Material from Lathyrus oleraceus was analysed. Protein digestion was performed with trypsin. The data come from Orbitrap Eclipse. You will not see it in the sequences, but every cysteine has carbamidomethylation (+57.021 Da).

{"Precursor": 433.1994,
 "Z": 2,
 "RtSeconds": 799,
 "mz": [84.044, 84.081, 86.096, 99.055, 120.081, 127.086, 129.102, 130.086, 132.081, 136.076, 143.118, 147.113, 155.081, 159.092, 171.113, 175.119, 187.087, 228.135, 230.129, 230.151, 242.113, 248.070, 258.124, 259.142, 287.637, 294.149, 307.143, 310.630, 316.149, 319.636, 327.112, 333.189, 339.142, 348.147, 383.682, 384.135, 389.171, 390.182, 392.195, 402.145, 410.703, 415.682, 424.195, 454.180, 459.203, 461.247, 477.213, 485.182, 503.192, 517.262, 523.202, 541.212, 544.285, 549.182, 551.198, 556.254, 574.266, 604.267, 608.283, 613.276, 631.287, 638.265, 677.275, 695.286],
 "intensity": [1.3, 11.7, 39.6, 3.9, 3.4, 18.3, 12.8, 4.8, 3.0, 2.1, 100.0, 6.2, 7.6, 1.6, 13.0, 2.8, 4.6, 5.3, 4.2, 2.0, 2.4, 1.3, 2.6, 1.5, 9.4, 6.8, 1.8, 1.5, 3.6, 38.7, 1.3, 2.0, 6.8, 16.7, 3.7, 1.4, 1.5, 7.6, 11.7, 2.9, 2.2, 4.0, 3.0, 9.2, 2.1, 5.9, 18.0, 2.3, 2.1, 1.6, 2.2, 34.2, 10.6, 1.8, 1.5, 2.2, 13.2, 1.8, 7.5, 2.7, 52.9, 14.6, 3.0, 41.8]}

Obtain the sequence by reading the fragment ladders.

Neutral mass 864.384 Da (precursor m/z 433.1994, 2+).

Series: y; read from: C-terminus; start: water plus a proton (19.018):
y1 147.113: +128.095 = K
y2 294.149: +147.036 = M(+15.99)
y3 454.180: +160.031 = C(+57.02)
y4 541.212: +87.032 = S
y5 638.265: +97.053 = P
y6 695.286: +57.021 = G
Difference between MH+ and the last y ion: 170.11 = a gap that could be A + V, or G + L/I

b-ion ladder, read starting at the N-terminus, from a single proton (1.007):
b2 171.113: +170.106 = a gap that could be A + V, or G + L/I
b3 228.135: +57.022 = G

From these steps alone: {170.106}GPSCM(ox)K.

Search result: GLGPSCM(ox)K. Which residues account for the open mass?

170.106 Da is GL, whose residues add up to 170.106.
Total: 864.383 Da calculated, 864.384 Da from the precursor.

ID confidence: 0.99
Peak assignments:
- 84.08: immonium K-NH3
- 86.10: immonium L/I
- 127.09: internal GP-CO
- 129.10: y1-H2O
- 130.09: y1-NH3
- 143.12: a2
- 147.11: y1
- 155.08: internal GP
- 171.11: b2
- 228.14: b3
- 230.15: y2-CH4SO
- 242.11: internal GPS
- 248.07: internal SC
- 287.64: y5-CH4SO²⁺
- 294.15: y2
- 310.63: y5-H2O²⁺
- 316.15: y6-CH4SO²⁺
- 319.64: y5²⁺
- 339.14: y6-H2O²⁺
- 348.15: y6²⁺
- 390.18: y3-CH4SO
- 402.15: internal GPSC
- 424.20: parent-H2O²⁺
- 454.18: y3
- 477.21: y4-CH4SO
- 523.20: y4-H2O
- 541.21: y4
- 574.27: y5-CH4SO
- 631.29: y6-CH4SO
- 638.27: y5
- 677.28: y6-H2O
- 695.29: y6